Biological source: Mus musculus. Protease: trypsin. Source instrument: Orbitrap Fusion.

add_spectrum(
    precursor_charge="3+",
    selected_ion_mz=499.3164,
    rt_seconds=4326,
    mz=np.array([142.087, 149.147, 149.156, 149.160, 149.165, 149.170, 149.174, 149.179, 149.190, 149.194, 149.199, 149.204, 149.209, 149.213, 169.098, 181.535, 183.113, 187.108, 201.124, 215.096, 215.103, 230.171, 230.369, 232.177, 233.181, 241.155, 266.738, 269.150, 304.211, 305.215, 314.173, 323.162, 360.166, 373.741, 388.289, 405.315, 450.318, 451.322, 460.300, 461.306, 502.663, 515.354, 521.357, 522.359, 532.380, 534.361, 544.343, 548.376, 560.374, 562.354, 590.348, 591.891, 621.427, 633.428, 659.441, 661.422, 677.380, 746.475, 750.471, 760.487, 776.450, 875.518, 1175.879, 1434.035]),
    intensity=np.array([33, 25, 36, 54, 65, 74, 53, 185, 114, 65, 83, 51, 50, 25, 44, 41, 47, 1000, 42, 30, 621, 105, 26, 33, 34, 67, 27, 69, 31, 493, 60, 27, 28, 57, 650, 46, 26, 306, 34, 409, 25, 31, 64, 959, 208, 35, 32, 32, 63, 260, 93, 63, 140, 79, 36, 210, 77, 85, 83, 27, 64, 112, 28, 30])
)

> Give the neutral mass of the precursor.
In daltons, 1494.927, from (m/z − 1.00728) × 3.

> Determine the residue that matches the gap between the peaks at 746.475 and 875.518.
The spacing of 129.043 matches glutamate (E), whose residue mass is 129.043.

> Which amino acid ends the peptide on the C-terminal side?
K, lysine.

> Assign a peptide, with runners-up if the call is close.
- DVVK(tmtpro)EVAK(tmtpro) [0.99]

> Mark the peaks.
187.108 is a2; 215.103 is b2; 305.215 is tag ion; 314.173 is b3; 373.741 is b4++; 451.322 is y1; 522.359 is y2; 532.380 is int(VK(tmtpro)); 534.361 is int(K(tmtpro)E-CO); 544.343 is int(K(tmtpro)E-H2O); 562.354 is int(K(tmtpro)E); 591.891 is y5++; 621.427 is y3; 661.422 is int(VK(tmtpro)E); 746.475 is b4; 750.471 is y4; 760.487 is int(VVK(tmtpro)E); 875.518 is b5